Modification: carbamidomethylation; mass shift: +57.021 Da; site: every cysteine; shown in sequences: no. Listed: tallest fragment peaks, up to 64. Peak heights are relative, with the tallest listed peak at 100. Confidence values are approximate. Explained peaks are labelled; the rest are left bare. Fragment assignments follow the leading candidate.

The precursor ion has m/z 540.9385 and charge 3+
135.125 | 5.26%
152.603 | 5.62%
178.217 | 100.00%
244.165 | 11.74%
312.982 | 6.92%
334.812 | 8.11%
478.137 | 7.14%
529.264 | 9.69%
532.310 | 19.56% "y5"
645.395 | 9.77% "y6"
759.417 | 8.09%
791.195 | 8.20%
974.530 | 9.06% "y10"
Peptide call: M[+15.9949]GEAK[+114.0429]ASGNLGNTLK
Match confidence: 60%
Competing matches: n/a

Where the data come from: The specimen is from Homo sapiens. The proteins had been digested by trypsin. The fragmentation method was HCD, and the measurements were made on Orbitrap Fusion Lumos.